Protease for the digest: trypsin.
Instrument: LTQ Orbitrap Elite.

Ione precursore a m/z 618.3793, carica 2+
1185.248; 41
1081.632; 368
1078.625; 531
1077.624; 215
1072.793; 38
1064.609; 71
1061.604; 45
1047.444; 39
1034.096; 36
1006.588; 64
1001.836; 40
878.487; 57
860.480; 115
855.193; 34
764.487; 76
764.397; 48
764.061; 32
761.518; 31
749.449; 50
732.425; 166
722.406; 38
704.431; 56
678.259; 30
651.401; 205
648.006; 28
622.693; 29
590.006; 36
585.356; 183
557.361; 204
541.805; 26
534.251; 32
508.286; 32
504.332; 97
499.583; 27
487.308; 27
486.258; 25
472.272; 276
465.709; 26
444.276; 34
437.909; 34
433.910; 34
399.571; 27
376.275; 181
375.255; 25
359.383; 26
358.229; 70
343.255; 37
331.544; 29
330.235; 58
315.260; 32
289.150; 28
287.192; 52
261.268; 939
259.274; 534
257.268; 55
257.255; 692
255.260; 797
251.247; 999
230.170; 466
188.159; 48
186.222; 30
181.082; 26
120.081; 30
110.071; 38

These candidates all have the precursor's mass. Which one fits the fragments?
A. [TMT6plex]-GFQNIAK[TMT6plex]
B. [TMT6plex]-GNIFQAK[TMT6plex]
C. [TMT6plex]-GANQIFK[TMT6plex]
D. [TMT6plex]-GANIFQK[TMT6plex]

Candidate D.

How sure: 99%
Peak labels: 376.275 is y1 | 504.332 is y2 | 651.401 is y3 | 764.487 is y4 | 287.192 is b1 | 358.229 is b2 | 472.272 is b3 | 585.356 is b4 | 732.425 is b5 | 860.480 is b6 | 487.308 is y2-17 | 330.235 is a2 | 444.276 is a3 | 557.361 is a4 | 704.431 is a5 | 120.081 is immonium F | 230.170 is tag ion